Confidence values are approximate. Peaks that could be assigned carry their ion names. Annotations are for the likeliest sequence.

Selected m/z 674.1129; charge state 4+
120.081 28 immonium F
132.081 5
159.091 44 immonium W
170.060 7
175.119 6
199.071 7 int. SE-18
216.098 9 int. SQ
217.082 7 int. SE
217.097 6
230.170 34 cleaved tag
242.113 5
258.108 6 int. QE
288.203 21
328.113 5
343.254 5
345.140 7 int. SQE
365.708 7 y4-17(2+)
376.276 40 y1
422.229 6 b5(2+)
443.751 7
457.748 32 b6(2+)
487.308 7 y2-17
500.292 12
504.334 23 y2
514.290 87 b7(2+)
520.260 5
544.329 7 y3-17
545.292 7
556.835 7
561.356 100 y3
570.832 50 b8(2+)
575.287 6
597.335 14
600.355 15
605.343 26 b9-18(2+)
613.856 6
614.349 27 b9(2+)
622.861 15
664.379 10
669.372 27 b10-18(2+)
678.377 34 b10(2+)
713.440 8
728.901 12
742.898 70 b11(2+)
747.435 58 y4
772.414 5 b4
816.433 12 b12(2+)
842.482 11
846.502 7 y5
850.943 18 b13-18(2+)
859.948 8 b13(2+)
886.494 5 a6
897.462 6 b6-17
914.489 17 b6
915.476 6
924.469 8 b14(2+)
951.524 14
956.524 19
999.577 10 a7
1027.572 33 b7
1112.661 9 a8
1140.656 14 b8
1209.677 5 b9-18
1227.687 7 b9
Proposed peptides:
#1 (tmt)-RQEEAALISQEFSEVWGQK(tmt) [secure, 99%]
Theoretical neutral mass: 2692.4226 Da
Explained intensity: 80%
Bond coverage: 15 of 18
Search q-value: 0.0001
Neutral mass: 2692.422 Da
Residues whose order the peaks leave open: R1-E4
Apparently also in the isolation window: (tmt)-IQELENLPGSLPPDLR [z=3] - y1 175.119, y2 288.203, y5 597.335, b3 600.355, b4 713.440, b5 842.482, y9 951.524, b6 956.524

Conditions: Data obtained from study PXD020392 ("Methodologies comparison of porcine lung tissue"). Organism of origin: Sus scrofa domesticus. Conditions of this sample: material: lung tissue; tmt mix: control and hydrogen sulfide inhalation lung samples; fraction: fraction 4. The digest was prepared with trypsin. The mass spectrometer used was Orbitrap Fusion Lumos, with HCD as the fragmentation method.